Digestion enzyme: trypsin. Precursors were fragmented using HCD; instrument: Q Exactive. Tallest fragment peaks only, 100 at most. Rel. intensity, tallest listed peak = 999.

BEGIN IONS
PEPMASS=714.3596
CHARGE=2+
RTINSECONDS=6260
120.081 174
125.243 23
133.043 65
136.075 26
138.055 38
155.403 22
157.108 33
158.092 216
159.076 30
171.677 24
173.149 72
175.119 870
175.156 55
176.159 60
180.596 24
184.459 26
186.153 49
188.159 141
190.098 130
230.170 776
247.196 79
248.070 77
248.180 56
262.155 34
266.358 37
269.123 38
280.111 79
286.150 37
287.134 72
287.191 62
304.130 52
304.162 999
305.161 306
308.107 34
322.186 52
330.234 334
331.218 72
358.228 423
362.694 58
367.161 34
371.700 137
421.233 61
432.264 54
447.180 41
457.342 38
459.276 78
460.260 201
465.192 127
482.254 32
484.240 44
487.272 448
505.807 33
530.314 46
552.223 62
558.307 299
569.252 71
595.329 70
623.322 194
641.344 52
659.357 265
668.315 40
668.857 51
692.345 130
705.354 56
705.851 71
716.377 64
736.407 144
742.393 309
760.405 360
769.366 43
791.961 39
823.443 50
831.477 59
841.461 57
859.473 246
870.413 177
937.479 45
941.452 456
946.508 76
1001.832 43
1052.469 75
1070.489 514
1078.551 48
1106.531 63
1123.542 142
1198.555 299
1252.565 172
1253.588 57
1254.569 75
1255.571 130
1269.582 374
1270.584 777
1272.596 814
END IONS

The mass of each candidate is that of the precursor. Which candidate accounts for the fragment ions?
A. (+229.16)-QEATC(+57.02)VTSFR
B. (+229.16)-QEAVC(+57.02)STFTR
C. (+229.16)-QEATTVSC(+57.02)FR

Option C.

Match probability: 99%
Peak assignments: {"imm. F": 120.081, "imm. C(cam)": 133.043, "y1-18": 157.108, "y1-17": 158.092, "y1": 175.119, "tag ion": 230.170, "SC(+57.02) internal": 248.070, "C(+57.02)F-28 internal": 280.111, "y2-17": 305.161, "C(+57.02)F internal": 308.107, "y2": 322.186, "a1": 330.234, "b1": 358.228, "a2": 459.276, "y3-17": 465.192, "b2": 487.272, "a3": 530.314, "y4-17": 552.223, "b3": 558.307, "y4": 569.252, "b4-18": 641.344, "b4": 659.357, "y5": 668.315, "precursor-18^2": 705.354, "precursor-17^2": 705.851, "b5-18": 742.393, "b5": 760.405, "y6": 769.366, "a6": 831.477, "b6-18": 841.461, "b6": 859.473, "y7": 870.413, "y8": 941.452, "b7": 946.508, "y9": 1070.489, "b8": 1106.531, "b9": 1253.588}
Likely interfering peptide: (+229.16)-TEYLSNADER (2+, m/z 713.86): y2 304.162, b2 460.260, b3 623.322, b4 736.407, b5 823.443, b6 937.479, b8 1123.542